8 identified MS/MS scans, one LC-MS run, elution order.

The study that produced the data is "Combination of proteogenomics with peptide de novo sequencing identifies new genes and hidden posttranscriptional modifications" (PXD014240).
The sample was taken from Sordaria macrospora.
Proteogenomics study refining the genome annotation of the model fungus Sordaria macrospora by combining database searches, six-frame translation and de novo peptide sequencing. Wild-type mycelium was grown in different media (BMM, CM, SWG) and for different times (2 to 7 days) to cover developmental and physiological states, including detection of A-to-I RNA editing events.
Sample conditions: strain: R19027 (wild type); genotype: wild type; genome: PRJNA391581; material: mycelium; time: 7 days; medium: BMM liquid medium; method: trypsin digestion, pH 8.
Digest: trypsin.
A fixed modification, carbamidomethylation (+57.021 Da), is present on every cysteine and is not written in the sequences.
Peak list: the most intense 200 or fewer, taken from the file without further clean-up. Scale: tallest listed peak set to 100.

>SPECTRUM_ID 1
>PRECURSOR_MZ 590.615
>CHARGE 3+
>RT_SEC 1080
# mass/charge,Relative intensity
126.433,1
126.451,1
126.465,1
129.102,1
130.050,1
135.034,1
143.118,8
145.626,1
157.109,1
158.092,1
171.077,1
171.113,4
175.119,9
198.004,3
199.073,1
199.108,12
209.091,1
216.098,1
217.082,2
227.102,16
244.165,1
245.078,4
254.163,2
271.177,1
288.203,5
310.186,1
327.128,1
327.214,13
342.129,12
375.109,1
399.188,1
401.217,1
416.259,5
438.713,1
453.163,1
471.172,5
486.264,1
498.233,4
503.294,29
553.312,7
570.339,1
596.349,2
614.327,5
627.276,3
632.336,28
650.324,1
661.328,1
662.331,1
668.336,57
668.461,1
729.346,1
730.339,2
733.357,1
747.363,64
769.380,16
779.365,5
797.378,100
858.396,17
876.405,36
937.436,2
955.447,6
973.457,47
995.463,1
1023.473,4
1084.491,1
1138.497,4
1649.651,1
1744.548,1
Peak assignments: 175.119 y1 +R, 288.203 y2 +L, 416.259 y3 +Q, 503.294 y4 +S, 632.336 y5 +E, 747.363 y6 +D, 876.405 y7 +E, 973.457 y8 +P, 171.113 b2 +AV, 327.214 b3 +R, 553.312 b5 +PE, 668.336 b6 +D, 797.378 b7 +E, 1023.473 b9 +PE, 1138.497 b10 +D, 157.109 y1-18, 158.092 y1-17, 271.177 y2-17, 486.264 y4-17, 614.327 y5-18, 729.346 y6-18, 730.339 y6-17, 858.396 y7-18, 955.447 y8-18, 1084.491 y9-18, 310.186 b3-17, 650.324 b6-18, 779.365 b7-18, 143.118 a2, 769.380 a7, 199.073 internal ES-18, 199.108 internal PE-28, 209.091 internal PE-18, 216.098 internal SQ, 217.082 internal ES, 227.102 internal PE, 245.078 internal ED, 254.163 internal RP, 342.129 internal PED, 471.172 internal PEDE, 498.233 internal RPED
Peptide matches:
  AVRPEDEPEDESQLR 0.99

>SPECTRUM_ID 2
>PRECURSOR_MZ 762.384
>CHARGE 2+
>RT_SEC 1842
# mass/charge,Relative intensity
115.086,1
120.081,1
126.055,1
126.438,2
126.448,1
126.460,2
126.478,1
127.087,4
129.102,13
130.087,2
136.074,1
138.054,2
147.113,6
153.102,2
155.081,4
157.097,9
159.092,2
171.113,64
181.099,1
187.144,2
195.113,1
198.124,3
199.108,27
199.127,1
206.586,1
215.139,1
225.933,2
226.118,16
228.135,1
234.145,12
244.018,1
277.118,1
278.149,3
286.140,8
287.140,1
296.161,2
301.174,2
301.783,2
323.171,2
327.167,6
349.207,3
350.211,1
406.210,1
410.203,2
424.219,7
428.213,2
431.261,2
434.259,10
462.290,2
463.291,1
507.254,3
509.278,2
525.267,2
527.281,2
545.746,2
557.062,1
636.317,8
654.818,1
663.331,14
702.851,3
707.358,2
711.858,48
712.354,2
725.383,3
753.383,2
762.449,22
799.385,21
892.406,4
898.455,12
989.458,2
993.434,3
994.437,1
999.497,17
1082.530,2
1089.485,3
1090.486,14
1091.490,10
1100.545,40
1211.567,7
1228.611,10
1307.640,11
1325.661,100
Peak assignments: 147.113 y1 +K, 234.145 y2 +S, 434.259 y4 +SL, 636.317 y6 +SD, 799.385 y7 +Y, 898.455 y8 +V, 999.497 y9 +T, 1100.545 y10 +T, 1228.611 y11 +Q, 1325.661 y12 +P, 663.331 y12^2, 711.858 y13^2 +P, 199.108 b2 +TP, 296.161 b3 +P, 424.219 b4 +Q, 525.267 b5 +T, 725.383 b7 +TV, 129.102 y1-18, 130.087 y1-17, 1082.530 y10-18, 1211.567 y11-17, 1307.640 y12-18, 654.818 y12-17^2, 702.851 y13-18^2, 181.099 b2-18, 278.149 b3-18, 406.210 b4-18, 507.254 b5-18, 171.113 a2, 753.383 precursor-18^2, 195.113 internal PP, 198.124 internal PQ-28, 226.118 internal PQ, 323.171 internal PPQ, 327.167 internal PQT, 428.213 internal PQTT, 527.281 internal PQTTV, 136.074 imm. Y, 199.127 internal PQ-28 M+1, 712.354 y13^2 M+1
Peptide matches:
  TPPQTTVYSDSLSK 0.99

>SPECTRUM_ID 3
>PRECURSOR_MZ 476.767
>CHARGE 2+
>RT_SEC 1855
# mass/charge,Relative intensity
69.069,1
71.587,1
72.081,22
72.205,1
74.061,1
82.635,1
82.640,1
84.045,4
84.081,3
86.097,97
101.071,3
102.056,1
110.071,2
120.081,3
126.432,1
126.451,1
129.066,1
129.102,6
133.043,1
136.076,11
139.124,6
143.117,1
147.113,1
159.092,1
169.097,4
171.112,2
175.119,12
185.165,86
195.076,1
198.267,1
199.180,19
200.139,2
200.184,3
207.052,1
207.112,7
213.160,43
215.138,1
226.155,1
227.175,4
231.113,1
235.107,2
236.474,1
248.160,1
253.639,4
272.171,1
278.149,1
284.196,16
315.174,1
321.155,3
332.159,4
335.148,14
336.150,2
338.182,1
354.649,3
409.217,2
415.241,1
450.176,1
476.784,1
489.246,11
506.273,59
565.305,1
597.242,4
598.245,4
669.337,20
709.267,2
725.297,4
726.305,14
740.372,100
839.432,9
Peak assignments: 175.119 y1 +R, 338.182 y2 +Y, 409.217 y3 +A, 506.273 y4 +P, 253.639 y4^2, 669.337 y5 +Y, 740.372 y6 +A, 839.432 y7 +V, 213.160 b2 +LV, 284.196 b3 +A, 321.155 y2-17, 489.246 y4-17, 185.165 a2, 143.117 internal VA-28, 169.097 internal PA, 171.112 internal VA, 207.112 internal AY-28, 235.107 internal AY, 332.159 internal AYP, 72.081 imm. V, 86.097 imm. L/I, 136.076 imm. Y
Peptide matches:
  LVAYPAYR 0.99

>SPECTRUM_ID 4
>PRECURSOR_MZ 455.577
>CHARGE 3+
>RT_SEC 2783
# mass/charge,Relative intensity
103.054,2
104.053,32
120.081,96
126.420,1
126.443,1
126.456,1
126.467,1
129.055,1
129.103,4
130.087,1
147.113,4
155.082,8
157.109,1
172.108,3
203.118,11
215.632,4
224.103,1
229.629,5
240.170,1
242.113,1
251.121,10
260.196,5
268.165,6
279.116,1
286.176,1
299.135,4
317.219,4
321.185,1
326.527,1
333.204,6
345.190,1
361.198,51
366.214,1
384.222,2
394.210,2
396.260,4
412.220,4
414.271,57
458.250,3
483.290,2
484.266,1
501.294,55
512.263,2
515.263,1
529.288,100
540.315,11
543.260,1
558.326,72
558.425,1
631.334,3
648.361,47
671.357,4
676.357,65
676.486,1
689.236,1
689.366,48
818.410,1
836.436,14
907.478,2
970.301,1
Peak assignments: 147.113 y1 +K, 260.196 y2 +L, 317.219 y3 +G, 414.271 y4 +P, 558.326 y6 +GS, 689.366 y7 +M, 345.190 y7^2, 836.436 y8 +F, 907.478 y9 +A, 361.198 b3 +RGF, 458.250 b4 +P, 229.629 b4^2, 529.288 b5 +A, 676.357 b6 +F, 129.103 y1-18, 130.087 y1-17, 396.260 y4-18, 483.290 y5-18, 540.315 y6-18, 671.357 y7-18, 512.263 b5-17, 333.204 a3, 501.294 a5, 648.361 a6, 155.082 internal PG, 224.103 internal GSP-18, 242.113 internal GSP, 251.121 internal FM-28, 268.165 internal PGL, 279.116 internal FM, 299.135 internal GSPG, 104.053 imm. M, 120.081 imm. F
Peptide matches:
  RGFPAFMGSPGLK 0.99

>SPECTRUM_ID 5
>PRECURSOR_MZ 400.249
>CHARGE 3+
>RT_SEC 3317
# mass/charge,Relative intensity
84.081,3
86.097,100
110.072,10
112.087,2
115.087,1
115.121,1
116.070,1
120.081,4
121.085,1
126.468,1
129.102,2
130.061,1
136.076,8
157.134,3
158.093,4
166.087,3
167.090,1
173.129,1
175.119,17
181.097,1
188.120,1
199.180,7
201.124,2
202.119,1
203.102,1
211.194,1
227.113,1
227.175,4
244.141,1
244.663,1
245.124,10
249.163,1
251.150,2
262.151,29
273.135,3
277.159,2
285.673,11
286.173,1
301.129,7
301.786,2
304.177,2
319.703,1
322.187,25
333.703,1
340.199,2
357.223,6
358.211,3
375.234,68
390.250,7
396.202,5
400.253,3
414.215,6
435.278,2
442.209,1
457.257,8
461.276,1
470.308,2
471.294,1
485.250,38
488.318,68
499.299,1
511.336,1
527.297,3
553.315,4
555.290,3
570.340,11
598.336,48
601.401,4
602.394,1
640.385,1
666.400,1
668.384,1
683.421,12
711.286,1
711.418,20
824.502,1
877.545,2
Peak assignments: 175.119 y1 +R, 262.151 y2 +S, 375.234 y3 +L, 188.120 y3^2, 488.318 y4 +L, 244.663 y4^2, 601.401 y5 +I, 877.545 y7 +YL, 322.187 b3 +AIH, 485.250 b4 +Y, 598.336 b5 +L, 711.418 b6 +I, 824.502 b7 +L, 158.093 y1-17, 244.141 y2-18, 245.124 y2-17, 357.223 y3-18, 358.211 y3-17, 470.308 y4-18, 471.294 y4-17, 499.299 y8-17^2, 304.177 b3-18, 157.134 a2, 457.257 a4, 570.340 a5, 683.421 a6, 173.129 internal LS-28, 199.180 internal LI-28, 201.124 internal LS, 227.175 internal LI, 251.150 internal IH, 273.135 internal HY-28, 301.129 internal HY, 414.215 internal IHY, 527.297 internal IHYL, 86.097 imm. L/I, 110.072 imm. H, 112.087 imm. R-17, 136.076 imm. Y
Peptide matches:
  AIHYLILLSR 0.99

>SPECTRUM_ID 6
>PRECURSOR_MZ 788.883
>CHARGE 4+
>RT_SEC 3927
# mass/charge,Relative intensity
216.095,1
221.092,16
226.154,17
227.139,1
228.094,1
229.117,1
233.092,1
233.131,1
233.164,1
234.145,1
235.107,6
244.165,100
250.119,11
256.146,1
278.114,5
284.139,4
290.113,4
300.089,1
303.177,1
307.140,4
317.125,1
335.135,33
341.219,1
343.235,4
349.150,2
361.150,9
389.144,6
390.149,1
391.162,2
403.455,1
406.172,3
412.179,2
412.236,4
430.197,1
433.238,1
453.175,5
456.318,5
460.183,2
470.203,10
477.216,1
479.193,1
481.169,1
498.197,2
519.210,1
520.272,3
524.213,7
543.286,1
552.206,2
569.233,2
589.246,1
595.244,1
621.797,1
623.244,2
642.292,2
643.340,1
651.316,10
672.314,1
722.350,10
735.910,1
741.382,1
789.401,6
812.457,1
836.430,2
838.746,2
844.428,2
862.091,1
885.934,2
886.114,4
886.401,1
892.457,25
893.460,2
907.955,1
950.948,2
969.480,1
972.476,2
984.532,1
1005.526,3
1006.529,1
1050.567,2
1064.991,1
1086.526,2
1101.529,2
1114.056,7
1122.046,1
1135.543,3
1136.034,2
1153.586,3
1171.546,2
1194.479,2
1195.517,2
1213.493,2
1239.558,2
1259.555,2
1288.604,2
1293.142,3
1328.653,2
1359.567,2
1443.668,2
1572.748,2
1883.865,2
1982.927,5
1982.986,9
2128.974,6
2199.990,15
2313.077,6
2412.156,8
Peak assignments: 244.165 y2 +PK, 343.235 y3 +V, 456.318 y4 +L, 907.955 y15^2, 862.091 y22^3, 221.092 b2 +YG, 335.135 b3 +N, 498.197 b4 +Y, 569.233 b5 +A, 226.154 y2-18, 227.139 y2-17, 317.125 b3-18, 481.169 b4-17, 552.206 b5-17, 623.244 b6-17, 307.140 a3, 470.203 a4, 349.150 internal NYA, 406.172 internal GNYA, 412.236 internal PWK
Peptide matches:
  YGNYAAGTEPWKQYGRPNDWNIDLVPK 0.90

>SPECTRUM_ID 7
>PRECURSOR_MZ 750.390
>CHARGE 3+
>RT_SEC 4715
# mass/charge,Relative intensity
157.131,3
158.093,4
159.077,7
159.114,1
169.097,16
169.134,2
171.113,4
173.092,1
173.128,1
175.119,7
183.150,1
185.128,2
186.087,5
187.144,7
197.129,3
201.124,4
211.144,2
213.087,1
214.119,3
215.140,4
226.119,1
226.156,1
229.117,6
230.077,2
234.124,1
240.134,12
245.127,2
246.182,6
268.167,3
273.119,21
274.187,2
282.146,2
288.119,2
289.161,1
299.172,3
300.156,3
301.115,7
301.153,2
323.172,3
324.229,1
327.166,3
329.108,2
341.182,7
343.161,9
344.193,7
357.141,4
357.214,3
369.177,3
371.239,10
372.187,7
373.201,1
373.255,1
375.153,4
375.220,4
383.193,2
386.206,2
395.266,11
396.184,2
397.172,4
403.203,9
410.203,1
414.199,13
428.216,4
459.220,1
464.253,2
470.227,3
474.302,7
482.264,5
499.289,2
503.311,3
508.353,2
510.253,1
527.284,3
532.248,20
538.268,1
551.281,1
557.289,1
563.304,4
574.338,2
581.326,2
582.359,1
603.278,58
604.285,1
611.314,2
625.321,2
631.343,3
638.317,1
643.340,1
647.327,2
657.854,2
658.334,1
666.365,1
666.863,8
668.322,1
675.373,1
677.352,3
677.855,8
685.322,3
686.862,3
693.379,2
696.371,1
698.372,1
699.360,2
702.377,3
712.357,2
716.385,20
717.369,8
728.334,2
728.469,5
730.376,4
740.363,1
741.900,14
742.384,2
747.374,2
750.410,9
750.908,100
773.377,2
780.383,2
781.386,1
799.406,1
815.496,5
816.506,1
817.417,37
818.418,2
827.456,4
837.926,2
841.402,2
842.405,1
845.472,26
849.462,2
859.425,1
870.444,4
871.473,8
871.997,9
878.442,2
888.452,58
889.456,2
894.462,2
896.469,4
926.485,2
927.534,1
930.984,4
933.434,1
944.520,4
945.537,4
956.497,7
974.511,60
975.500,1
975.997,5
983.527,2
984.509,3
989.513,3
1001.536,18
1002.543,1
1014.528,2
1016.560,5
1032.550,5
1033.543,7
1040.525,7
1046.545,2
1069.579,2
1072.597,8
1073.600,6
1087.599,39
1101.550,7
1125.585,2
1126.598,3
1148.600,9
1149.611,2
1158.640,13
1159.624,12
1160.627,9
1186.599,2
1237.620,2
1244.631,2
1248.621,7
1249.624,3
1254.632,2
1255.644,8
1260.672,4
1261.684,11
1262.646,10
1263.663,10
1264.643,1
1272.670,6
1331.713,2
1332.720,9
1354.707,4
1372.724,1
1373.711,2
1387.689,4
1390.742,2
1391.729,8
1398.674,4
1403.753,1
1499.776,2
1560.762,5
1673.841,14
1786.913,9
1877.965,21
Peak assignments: 175.119 y1 +R, 289.161 y2 +N, 403.203 y3 +N, 532.248 y4 +E, 603.278 y5 +A, 817.417 y7 +TL, 888.452 y8 +A, 1001.536 y9 +L, 1148.600 y10 +F, 1262.646 y11 +N, 1390.742 y12 +K, 1877.965 y17, 159.077 b2 +SA, 273.119 b3 +N, 372.187 b4 +V, 459.220 b5 +S, 859.425 b9, 1101.550 b11 +KN, 551.281 b11^2, 1248.621 b12 +F, 158.093 y1-17, 799.406 y7-18, 870.444 y8-18, 983.527 y9-18, 984.509 y9-17, 1244.631 y11-18, 1372.724 y12-18, 1373.711 y12-17, 686.862 y12-18^2, 930.984 y17-17^2, 841.402 b9-18, 245.127 a3, 344.193 a4, 288.119 internal GET, 301.153 internal NVS, 357.214 internal ATLA, 375.153 internal SGET, 428.216 internal LAEN, 604.285 y5 M+1, 818.418 y7 M+1, 842.405 b9-18 M+1, 889.456 y8 M+1, 1002.543 y9 M+1, 1149.611 y10 M+1, 1249.624 b12 M+1
Peptide matches:
  SANVSGETIKNFLATLAENNR 0.99

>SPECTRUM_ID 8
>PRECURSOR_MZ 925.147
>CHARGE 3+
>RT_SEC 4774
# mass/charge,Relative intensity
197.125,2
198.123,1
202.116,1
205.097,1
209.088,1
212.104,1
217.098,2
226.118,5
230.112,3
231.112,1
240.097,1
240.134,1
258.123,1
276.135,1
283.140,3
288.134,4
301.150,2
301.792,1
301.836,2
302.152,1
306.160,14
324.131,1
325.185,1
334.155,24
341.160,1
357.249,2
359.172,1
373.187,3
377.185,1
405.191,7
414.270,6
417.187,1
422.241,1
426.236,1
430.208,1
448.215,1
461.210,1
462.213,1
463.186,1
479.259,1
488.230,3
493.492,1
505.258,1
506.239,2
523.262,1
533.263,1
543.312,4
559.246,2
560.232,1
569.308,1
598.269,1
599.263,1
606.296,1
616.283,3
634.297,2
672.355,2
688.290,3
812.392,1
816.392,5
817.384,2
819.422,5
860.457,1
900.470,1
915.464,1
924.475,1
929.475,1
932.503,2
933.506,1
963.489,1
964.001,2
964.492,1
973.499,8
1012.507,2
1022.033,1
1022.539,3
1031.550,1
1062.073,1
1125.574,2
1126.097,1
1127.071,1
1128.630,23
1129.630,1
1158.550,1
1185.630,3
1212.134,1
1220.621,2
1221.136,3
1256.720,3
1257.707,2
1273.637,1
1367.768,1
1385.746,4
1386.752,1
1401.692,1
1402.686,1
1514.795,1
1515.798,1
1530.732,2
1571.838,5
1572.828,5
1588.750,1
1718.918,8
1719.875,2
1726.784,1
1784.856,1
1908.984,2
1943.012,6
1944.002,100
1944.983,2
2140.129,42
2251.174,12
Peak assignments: 357.249 y3 +PLK, 414.270 y4 +G, 543.312 y5 +E, 672.355 y6 +E, 819.422 y7 +F, 932.503 y8 +I, 1128.630 y10 +PV, 1256.720 y11 +K, 1514.795 y13 +EE, 1571.838 y14 +G, 1944.002 y17 +PQF, 1022.033 y18^2 +V, 2140.129 y19 +P, 334.155 b2 +FW, 405.191 b3 +A, 506.239 b4 +T, 634.297 b5 +Q, 1367.768 y12-18, 964.001 y17-17^2, 2251.174 y20-17, 1212.134 y22-17^2, 488.230 b4-18, 616.283 b5-18, 306.160 a2, 198.123 internal QP-28, 202.116 internal TQ-28, 205.097 internal FG, 212.104 internal TQ-18, 226.118 internal QP, 230.112 internal TQ, 258.123 internal WA, 276.135 internal QF, 283.140 internal ATQ-18, 301.150 internal ATQ, 325.185 internal QPV, 341.160 internal WAT-18, 359.172 internal WAT, 373.187 internal PQF, 422.241 internal QPVP, 426.236 internal TQPV, 430.208 internal PQFG, 559.246 internal PQFGE, 569.308 internal PVPQF, 688.290 internal PQFGEE, 302.152 internal ATQ M+1, 933.506 y8 M+1, 1129.630 y10 M+1, 1515.798 y13 M+1, 1572.828 y14 M+1
Peptide matches:
  FWATQPVPQFGEEKPVIFEEGPLK 0.99